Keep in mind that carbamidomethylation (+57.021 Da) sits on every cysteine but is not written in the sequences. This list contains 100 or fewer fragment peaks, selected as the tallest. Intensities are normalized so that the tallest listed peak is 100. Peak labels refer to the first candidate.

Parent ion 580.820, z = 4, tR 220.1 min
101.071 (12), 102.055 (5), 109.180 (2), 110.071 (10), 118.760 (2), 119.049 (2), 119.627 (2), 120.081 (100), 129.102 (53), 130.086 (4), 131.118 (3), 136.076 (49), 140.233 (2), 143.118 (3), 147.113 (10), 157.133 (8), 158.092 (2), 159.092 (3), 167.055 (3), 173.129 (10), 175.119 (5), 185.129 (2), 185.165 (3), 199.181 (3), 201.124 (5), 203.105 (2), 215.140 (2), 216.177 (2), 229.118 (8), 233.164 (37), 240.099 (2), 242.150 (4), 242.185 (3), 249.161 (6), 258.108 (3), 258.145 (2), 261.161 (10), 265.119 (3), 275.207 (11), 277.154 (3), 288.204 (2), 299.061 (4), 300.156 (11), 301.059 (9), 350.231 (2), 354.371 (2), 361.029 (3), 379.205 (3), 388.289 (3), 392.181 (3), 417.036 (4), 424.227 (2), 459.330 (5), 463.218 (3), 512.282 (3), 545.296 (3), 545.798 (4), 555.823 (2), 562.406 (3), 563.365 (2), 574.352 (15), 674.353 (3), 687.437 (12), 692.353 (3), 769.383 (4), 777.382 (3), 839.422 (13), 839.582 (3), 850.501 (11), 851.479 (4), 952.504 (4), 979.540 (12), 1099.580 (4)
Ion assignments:
101.071 imm Q
102.055 imm E
120.081 imm F
129.102 y1-H2O
130.086 y1-NH3
136.076 imm Y
147.113 y1
157.133 internal AI-CO
185.129 internal AI
201.124 internal LD-CO
229.118 internal LD
233.164 a2
240.099 internal QE-H2O
242.150 internal LQ
242.185 internal IK
258.108 internal QE
258.145 internal EK
261.161 b2
265.119 internal TY
275.207 y2
277.154 internal YL
300.156 internal LDA
388.289 y3
392.181 internal YLD
459.330 y4
463.218 internal YLDA
545.296 y9-H2O²⁺
545.798 y9-NH3²⁺
574.352 y5
687.437 y6
839.422 b7
850.501 y7
952.504 b8
979.540 y8
1099.580 b9
Peptide candidates:
1. LFGEKTYLFLQEYLDAIKK picked at isotope +1 | 80%
2. LFGEKTYLFLQ(deam)EYLDAIKK | 10%
Organism: Homo sapiens
Observed mass: 2319.251 Da (M+1 peak)

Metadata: Species of origin: Homo sapiens. Cleavage enzyme: trypsin. The technique used to fragment the peptides was HCD.